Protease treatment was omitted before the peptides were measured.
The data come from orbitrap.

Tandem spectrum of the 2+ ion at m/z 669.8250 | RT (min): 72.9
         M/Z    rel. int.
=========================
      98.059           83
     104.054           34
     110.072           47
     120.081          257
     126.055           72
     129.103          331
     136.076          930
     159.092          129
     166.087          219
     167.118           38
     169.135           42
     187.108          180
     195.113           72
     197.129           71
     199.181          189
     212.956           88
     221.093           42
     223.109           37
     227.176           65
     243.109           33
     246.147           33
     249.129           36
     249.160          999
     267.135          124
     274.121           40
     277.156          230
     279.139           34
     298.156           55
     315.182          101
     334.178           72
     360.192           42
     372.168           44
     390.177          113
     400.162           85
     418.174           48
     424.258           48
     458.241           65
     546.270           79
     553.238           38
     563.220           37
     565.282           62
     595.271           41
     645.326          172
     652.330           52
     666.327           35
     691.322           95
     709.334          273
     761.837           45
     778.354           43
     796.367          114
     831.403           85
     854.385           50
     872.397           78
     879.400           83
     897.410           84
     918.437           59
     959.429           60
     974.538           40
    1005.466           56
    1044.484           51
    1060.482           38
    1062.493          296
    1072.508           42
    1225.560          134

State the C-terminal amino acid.
F, phenylalanine.

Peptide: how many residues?
The peptide is 11 residues long.

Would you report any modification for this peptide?
No.

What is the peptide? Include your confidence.
IYGSSWKYSTF (confident)

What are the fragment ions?
m/z 249.160: a(2)
m/z 136.076: immonium Y
m/z 1062.493: y(9)
m/z 120.081: immonium F
m/z 277.156: b(2)
m/z 166.087: y(1)
m/z 645.326: y(5)
m/z 1225.560: y(10)
m/z 159.092: immonium W
m/z 267.135: y(2)
m/z 315.182: WK internal
m/z 831.403: y(6)
m/z 334.178: b(3)
m/z 565.282: SWKY internal
m/z 918.437: y(7)
m/z 1005.466: y(8)
m/z 1044.484: y(9)-H2O
m/z 418.174: GSSW internal
m/z 221.093: YG internal
m/z 1072.508: b(9)
m/z 274.121: SW internal

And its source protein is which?
Caprin-2 (CAPRIN2, Q6IMN6), residues 1109 to 1119.